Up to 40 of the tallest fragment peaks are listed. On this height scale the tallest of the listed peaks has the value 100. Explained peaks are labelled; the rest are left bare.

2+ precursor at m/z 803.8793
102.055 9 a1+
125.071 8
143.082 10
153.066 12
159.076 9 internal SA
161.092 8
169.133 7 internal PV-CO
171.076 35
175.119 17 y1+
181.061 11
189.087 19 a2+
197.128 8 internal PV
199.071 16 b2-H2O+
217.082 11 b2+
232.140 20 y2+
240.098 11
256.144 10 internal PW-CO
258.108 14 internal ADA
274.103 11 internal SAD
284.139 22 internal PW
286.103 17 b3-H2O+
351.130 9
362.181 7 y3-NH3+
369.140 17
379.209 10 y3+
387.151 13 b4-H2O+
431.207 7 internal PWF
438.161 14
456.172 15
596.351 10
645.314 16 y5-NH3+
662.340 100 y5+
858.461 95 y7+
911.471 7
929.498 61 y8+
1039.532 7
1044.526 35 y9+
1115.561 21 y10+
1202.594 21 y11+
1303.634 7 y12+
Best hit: ESSTSADAPVPWFGR
Certainty: 99%
Could also be: none
PTMs: none
Theoretical neutral mass: 1605.7423 Da
Precursor mass error: +1.1 ppm
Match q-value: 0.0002
From protein: Uncharacterized protein (Synpcc7942_0013, Q31SC4)
Position in protein: 136-150
Organism: Synechococcus elongatus
Residues the ladder does not order: E1-S2, P9-V10, P11-W12

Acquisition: Source organism: Synechococcus elongatus PCC 7942 = FACHB-805. Experimental condition: strain: PCC 7942; material: isolated thylakoid membranes; genotype: wild type; medium: BG11; treatment: growth light (40 µmol photons m-2 s-1); time: 14 days. Digestion protease: trypsin. Spectra were acquired on Q Exactive.